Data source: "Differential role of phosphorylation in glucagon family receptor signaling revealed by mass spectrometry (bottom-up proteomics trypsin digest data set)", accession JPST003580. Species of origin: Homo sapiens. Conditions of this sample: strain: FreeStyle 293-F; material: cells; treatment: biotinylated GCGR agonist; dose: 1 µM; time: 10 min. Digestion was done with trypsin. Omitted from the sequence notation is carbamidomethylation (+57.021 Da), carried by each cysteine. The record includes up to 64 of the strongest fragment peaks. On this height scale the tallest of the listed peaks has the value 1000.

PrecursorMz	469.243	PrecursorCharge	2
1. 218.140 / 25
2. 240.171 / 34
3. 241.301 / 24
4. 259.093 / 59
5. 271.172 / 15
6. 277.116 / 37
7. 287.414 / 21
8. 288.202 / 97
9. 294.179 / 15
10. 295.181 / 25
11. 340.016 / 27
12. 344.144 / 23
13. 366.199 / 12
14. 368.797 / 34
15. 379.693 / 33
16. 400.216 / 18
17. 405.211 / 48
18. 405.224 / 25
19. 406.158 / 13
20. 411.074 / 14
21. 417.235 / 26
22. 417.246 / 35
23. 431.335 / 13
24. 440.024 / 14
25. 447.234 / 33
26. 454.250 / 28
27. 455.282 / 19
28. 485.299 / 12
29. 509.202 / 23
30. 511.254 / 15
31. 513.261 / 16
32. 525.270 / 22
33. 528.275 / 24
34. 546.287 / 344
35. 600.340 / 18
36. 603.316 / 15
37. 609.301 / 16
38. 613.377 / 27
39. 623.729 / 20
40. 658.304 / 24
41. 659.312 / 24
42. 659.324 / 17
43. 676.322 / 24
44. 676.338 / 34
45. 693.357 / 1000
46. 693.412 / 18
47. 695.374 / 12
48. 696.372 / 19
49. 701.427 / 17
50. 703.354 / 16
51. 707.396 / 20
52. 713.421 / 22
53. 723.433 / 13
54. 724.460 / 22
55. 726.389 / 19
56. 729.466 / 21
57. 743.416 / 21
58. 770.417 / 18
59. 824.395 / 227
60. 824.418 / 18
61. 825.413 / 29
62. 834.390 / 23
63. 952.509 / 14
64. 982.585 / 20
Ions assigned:
m/z 259.093: int EE
m/z 271.172: y2-NH3
m/z 277.116: int FE
m/z 288.202: y2
m/z 400.216: y3-NH3
m/z 406.158: int FEE
m/z 417.246: y3
m/z 528.275: y4-H2O
m/z 546.287: y4
m/z 676.322: y5-NH3
m/z 693.357: y5
m/z 824.395: y6
Candidate: LMFEELR, probability 0.99
Mods: none
Molecular formula: C42H68N10O12S
Calculated mass: 936.4739 Da
Cleavages seen: 5 of 6
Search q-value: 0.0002
Protein: RNA-splicing ligase RtcB homolog (RTCB, Q9Y3I0)
Species: Homo sapiens